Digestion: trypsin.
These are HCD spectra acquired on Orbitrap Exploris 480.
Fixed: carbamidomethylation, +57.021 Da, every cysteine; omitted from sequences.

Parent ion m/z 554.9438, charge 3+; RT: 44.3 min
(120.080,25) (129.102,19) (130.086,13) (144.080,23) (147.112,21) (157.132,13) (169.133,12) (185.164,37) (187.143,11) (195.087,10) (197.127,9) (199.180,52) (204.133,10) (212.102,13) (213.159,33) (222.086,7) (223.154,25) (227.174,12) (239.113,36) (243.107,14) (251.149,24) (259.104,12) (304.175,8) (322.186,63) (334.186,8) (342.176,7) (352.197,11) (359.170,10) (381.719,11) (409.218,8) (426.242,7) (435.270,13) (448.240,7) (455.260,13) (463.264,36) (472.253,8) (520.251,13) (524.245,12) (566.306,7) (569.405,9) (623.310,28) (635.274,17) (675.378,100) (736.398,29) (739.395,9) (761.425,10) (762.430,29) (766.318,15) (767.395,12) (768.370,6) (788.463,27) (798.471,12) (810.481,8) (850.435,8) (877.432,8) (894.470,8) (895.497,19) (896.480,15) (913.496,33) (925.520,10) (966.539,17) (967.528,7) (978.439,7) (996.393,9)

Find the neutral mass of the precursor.
Take the m/z, subtract 1.00728, multiply what remains by 3, and you get 1661.810 Da.

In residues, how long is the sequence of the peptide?
Residues: 15.

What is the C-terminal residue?
K = lysine.

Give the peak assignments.
147.112 = y1; 520.251 = y5; 635.274 = y6; 766.318 = y7; 996.393 = y9; 213.159 = b2; 455.260 = b4; 129.102 = y1-H2O; 130.086 = y1-NH3; 185.164 = a2

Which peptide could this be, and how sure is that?
* VINQVLTEMDGMNAK, probability 99%